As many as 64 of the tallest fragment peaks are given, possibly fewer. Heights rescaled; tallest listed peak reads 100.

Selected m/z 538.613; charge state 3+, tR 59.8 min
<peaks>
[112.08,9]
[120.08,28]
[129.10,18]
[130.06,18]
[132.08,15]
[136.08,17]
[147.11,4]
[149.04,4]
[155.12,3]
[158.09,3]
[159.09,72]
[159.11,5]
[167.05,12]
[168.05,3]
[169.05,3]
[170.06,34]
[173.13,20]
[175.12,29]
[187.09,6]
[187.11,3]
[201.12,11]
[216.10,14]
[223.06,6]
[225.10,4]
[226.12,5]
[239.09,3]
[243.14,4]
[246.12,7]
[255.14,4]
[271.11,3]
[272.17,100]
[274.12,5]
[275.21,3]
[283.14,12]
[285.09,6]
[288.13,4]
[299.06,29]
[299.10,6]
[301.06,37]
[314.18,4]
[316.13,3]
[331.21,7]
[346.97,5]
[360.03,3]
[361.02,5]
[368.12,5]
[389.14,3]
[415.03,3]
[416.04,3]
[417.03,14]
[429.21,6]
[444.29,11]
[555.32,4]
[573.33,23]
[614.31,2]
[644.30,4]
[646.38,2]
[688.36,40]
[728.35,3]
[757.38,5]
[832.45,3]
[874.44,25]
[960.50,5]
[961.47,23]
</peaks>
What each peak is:
- y1 +R, 175.12
- y2 +P, 272.17
- y5 +EQD, 644.30
- y6 +L, 757.38
- b2 +WE, 316.13
- b10++, 614.31
- y1-NH3, 158.09
- y2-NH3, 255.14
- a2, 288.13
- W immonium, 159.09
Rank 1: WESVLNKLEQDPR 0.99
Modifications: none
Calculated mass: 1612.8209 Da
Cleavages seen: 6 of 12
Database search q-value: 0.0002
From protein: Pup deamidase/depupylase (dop, A0A0K2GGI6)
Residues: 343-355
Protein's organism: Nitrospira moscoviensis
Neutral mass: 1612.817 Da
Order taken from the database: W1-E2, S3-K7, E9-Q10

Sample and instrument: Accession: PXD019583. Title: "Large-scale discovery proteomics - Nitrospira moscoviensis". Sample species: Nitrospira moscoviensis. Sample details: run type: fraction series; strain: M-1; genome: NZ_CP011801.1; material: cells; medium: NOB mineral salts medium with nitrite; setting: membrane bioreactor, steady state; extract: soluble protein fraction, high pH reversed-phase fractionated; fraction: high pH fraction 5. Digested with trypsin. Data were collected on Q Exactive.